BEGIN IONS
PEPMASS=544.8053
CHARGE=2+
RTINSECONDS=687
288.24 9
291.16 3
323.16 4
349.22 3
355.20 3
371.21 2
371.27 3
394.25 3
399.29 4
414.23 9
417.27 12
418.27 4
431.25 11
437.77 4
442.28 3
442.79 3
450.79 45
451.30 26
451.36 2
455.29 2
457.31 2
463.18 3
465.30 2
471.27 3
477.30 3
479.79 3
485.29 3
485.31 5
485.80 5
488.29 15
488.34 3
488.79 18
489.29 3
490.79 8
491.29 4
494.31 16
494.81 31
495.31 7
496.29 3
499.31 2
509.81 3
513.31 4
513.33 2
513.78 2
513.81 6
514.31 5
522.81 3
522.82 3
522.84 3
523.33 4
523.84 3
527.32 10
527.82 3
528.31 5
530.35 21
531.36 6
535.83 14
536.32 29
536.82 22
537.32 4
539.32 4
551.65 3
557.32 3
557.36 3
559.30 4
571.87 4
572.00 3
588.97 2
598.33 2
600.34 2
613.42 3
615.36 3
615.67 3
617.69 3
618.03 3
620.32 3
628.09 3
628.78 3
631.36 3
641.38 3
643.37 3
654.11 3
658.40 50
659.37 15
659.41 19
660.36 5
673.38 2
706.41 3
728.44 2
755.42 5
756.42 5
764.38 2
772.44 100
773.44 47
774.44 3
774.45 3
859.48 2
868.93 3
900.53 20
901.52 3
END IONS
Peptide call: TSKNQIERL [confident, 99%]
Bonds covered: 7 of 8 | Organism: Homo sapiens | Observed mass: 1087.596 Da
Matched peaks: 288.24 = y2, 399.29 = y3-H2O, 414.23 = b4-NH3, 417.27 = y3, 418.27 = y3 iso1, 431.25 = b4, 450.79 = y7++, 494.31 = y8++, 513.33 = y4-NH3, 530.35 = y4, 535.83 = precursor-H2O++, 559.30 = b5, 641.38 = y5-NH3, 658.40 = y5, 659.37 = y5 iso1, 772.44 = y6, 773.44 = y6 iso1, 900.53 = y7, 901.52 = y7 iso1

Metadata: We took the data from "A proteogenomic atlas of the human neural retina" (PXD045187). In terms of species, the sample is from Homo sapiens. Sample details: material: neural retina; clinical group: healthy (no visual impairment). Digestion enzyme: chymotrypsin. For these measurements the instrument was timsTOF Pro 2. MS2 resolution: low (0.5 m/z tolerance).